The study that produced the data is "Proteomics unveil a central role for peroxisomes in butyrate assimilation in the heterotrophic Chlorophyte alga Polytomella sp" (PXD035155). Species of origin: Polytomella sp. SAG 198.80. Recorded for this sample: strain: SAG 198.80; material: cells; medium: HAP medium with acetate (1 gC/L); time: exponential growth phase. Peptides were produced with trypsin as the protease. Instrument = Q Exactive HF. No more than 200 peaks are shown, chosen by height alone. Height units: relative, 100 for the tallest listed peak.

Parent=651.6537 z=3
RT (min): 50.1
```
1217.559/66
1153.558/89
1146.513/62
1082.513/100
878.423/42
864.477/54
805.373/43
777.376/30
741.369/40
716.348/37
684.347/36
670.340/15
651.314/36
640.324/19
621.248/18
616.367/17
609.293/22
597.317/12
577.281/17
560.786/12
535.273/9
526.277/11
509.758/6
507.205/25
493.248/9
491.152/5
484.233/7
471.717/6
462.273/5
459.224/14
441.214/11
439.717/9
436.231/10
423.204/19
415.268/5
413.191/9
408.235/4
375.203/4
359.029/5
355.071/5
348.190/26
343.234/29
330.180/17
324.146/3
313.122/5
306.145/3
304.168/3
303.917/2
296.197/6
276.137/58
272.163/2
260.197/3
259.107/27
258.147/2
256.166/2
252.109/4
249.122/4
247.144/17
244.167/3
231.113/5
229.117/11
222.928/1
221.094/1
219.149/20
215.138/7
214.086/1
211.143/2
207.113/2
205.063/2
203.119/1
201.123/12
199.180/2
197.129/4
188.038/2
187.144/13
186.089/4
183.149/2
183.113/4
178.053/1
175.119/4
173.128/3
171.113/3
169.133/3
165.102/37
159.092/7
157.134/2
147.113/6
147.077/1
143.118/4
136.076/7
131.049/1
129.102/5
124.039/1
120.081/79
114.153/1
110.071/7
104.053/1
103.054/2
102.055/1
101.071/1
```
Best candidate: FQFVTLAGFHALNHGM[+15.9949]F (prob. 99%)
Mods: oxidation on M16 | Molecular formula: C93H129N23O22S | Theoretical neutral mass: 1951.9403 Da | Intensity explained: 51% | Cleavages seen: 11 of 16 | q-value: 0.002 | Protein match: Isocitrate lyase (PPAR00522_LOCUS6381, A0A7S0YDB3) | Protein positions: 105-121 | Order not fixed by the main ion series: F1-Q2, T5-L6, A11-L12, H14-G15, M16-F17
Fragment annotation:
mz,ion
101.071,imm. Q
104.053,imm. M
110.071,imm. H
120.081,imm. F
259.107,b2-17
276.137,b2
306.145,y3-64
313.122,y2
375.203,internal QFV
423.204,b3
436.231,internal HALN
439.717,y8-64(2+)
471.717,y8(2+)
507.205,y4
577.281,y11-64(2+)
609.293,y11(2+)
621.248,y5
684.347,y13-64(2+)
716.348,y13(2+)
741.369,y7-64
805.373,y7
864.477,b8
1146.513,y10
1153.558,y11-64
1217.559,y11